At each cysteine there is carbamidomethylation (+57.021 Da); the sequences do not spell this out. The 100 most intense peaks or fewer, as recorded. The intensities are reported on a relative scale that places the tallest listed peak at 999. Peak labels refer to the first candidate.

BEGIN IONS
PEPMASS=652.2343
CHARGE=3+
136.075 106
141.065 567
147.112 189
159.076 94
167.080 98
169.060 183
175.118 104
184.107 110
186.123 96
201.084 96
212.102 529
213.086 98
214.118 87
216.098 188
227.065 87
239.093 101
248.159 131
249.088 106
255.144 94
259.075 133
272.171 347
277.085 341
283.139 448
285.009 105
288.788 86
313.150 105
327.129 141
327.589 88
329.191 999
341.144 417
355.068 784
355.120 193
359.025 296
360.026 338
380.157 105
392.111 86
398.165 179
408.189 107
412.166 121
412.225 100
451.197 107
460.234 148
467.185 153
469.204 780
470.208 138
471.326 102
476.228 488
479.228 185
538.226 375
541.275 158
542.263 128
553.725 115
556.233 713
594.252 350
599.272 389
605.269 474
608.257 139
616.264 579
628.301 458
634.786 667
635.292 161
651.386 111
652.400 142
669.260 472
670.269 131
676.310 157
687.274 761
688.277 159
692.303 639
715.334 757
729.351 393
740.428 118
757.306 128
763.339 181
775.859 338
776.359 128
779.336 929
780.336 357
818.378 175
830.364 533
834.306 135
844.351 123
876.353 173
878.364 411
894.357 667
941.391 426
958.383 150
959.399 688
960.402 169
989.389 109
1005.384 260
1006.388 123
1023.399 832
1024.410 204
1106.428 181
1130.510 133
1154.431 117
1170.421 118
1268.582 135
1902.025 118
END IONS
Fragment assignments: 175.118 y1 +R, 272.171 y2 +P, 329.191 y3 +G, 476.228 y4 +M(ox), 605.269 y5 +E, 692.303 y6 +S, 779.336 y7 +S, 894.357 y8 +D, 1023.399 y9 +E, 1170.421 y10 +M(ox), 255.144 y2-NH3, 412.225 y4-CH4SO, 541.275 y5-CH4SO, 628.301 y6-CH4SO, 715.334 y7-CH4SO, 830.364 y8-CH4SO, 876.353 y8-H2O, 959.399 y9-CH4SO, 1005.384 y9-H2O, 1106.428 y10-CH4SO, 141.065 b2-H3PO4, 212.102 b3-H3PO4, 341.144 b4-H3PO4, 398.165 b5-H3PO4, 469.204 b6-H3PO4, 556.233 b7-H3PO4, 687.274 b8-H3PO4, 834.306 b9-H3PO4, 216.098 internal GAS, 392.111 internal M(ox)ED, 470.208 b6-H3PO4 isotope, 688.277 b8-H3PO4 isotope, 780.336 y7 isotope, 960.402 y9-CH4SO isotope, 1006.388 y9-H2O isotope, 1024.410 y9 isotope
Putative IDs:
1. AS(ph)AEGASMM(ox)EDSSEM(ox)GPR (tentative)
2. ASAEGAS(ph)MM(ox)EDSSEM(ox)GPR (speculative)
3. AS(ph)AEGASM(ox)MEDSSEM(ox)GPR (speculative)
These differ only in where the modification sits.
Measured neutral mass: 1953.681 Da

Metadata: Sampled organism(s): Xenopus tropicalis. Embryos lysed in RIPA buffer with protease and phosphatase inhibitors, soluble fraction kept, Bradford quantification; peptides split into enriched and flow-through fractions; LC-MS/MS on Orbitrap. Experimental condition: material: whole embryo lysate, soluble fraction; genotype: wild type; treatment: uninjected control; time: stage 12. Acquisition instrument: LTQ Orbitrap Elite.